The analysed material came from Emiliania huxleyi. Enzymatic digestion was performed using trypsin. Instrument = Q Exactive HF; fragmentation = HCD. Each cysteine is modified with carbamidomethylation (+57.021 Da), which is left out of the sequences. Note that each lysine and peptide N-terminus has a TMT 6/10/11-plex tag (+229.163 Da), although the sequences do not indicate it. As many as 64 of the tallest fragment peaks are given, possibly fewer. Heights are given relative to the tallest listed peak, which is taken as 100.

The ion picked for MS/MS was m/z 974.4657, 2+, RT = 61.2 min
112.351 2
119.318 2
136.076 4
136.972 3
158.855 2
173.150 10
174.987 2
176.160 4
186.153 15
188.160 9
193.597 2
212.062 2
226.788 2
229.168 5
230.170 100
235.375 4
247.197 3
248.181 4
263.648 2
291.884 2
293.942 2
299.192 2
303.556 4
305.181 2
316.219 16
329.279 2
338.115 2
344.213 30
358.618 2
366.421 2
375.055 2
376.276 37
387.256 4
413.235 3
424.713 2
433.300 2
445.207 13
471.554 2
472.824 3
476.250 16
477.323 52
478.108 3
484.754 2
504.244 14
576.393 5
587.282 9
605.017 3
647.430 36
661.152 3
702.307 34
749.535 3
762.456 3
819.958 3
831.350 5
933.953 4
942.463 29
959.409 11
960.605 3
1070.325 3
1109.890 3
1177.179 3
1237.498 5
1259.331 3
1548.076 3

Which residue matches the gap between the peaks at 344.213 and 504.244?
Between the peaks lies a gap of 160.031, matching cysteine (C) with carbamidomethylation, for which the residue mass is 160.031.

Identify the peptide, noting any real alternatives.
NCM(+15.99)DEQYDAVTK 99%

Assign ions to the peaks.
mz,ion
136.076,imm Y
230.170,cleaved tag
316.219,a1
344.213,b1
376.276,y1
476.250,a2
477.323,y2
504.244,b2
576.393,y3
587.282,b3-CH4SO
647.430,y4
702.307,b4-CH4SO
762.456,y5
831.350,b5-CH4SO
942.463,precursor-CH4SO^2
959.409,b6-CH4SO
1237.498,b8-CH4SO

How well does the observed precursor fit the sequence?
Calculation gives m/z 974.4633, hence an error of +2.5 ppm.